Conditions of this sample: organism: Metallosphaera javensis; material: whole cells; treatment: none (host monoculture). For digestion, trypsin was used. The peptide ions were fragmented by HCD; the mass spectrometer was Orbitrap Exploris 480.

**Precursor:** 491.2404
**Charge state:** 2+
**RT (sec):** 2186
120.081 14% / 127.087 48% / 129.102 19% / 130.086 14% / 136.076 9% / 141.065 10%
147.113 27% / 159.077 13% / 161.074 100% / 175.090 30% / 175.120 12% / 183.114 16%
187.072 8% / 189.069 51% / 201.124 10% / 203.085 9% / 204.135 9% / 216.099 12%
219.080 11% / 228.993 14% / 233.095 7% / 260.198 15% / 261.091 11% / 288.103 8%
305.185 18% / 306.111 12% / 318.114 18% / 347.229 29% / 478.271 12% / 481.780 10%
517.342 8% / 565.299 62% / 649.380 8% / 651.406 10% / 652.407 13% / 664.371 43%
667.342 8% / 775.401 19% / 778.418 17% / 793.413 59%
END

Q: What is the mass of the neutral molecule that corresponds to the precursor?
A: Take the m/z, subtract 1.00728, multiply what remains by 2, and you get 980.466 Da.

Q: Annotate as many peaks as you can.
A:
| m/z | ion |
|---|---|
| 147.113 | y1 |
| 260.198 | y2 |
| 347.229 | y3 |
| 478.271 | y4 |
| 565.299 | y5 |
| 664.371 | y6 |
| 793.413 | y7 |
| 189.069 | b2 |
| 318.114 | b3 |
| 129.102 | y1-H2O |
| 130.086 | y1-NH3 |
| 775.401 | y7-H2O |
| 161.074 | a2 |
| 183.114 | internal-SI-H2O |
| 201.124 | internal-SI |
| 219.080 | internal-SM |
| 233.095 | internal-ME-CO |
| 261.091 | internal-ME |
| 288.103 | internal-SMS-H2O |
| 306.111 | internal-SMS |

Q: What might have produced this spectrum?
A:
1. GMEVSMSIK	99%